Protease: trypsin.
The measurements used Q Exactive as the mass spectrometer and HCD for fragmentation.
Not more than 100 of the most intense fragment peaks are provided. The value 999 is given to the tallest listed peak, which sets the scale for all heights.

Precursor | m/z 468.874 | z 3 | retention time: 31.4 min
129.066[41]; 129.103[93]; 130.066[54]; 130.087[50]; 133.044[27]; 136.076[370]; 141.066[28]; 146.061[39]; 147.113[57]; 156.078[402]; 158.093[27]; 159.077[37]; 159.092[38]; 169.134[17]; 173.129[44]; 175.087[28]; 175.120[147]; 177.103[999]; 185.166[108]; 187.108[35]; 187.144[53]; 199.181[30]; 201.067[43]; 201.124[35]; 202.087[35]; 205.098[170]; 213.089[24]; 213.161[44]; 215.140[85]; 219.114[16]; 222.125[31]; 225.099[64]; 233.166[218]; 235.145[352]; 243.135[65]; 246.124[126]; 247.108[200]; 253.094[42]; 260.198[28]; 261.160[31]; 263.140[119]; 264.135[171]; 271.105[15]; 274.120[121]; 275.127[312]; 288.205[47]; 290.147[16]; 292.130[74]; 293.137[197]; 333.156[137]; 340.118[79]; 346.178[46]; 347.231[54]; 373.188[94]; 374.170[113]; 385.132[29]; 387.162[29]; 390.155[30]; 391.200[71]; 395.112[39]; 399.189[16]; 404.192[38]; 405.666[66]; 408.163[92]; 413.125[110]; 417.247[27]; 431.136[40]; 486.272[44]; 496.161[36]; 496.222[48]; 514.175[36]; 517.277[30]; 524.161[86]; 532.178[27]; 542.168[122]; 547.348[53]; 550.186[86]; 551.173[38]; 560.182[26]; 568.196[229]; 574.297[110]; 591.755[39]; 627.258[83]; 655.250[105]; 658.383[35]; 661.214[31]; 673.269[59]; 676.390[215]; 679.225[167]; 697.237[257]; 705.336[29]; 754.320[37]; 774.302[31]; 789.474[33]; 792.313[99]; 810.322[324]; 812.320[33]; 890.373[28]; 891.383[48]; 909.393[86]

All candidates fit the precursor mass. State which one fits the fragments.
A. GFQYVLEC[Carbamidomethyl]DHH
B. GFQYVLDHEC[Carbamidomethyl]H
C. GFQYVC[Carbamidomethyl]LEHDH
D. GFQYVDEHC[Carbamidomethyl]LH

A, which is GFQYVLEC[Carbamidomethyl]DHH. b and y ions that find a matching peak: 11 for A, 8 for B, 9 for C and 7 for D.

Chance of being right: 99%
What each peak is:
imm. C(cam) 133.044
imm. Y 136.076
y1 156.078
a2 177.103
int. VL-CO 185.166
b2 205.098
int. VL 213.161
int. LE-CO 215.140
int. DH-CO 225.099
int. YV-CO 235.145
int. LE 243.135
int. DH 253.094
int. YV 263.140
int. QY-CO 264.135
y2-H2O 275.127
int. QY 292.130
y2 293.137
b3 333.156
y5-H2O^2+ 340.118
y3-H2O 390.155
int. QYV 391.200
y6^2+ 405.666
y3 408.163
int. C[Carbamidomethyl]DH 413.125
b4 496.222
int. EC[Carbamidomethyl]DH 542.168
y4-H2O 550.186
y4 568.196
y9-H2O^2+ 591.755
y5-H2O 679.225
y5 697.237
y6-H2O 792.313
y6 810.322
y7-H2O 891.383
y7 909.393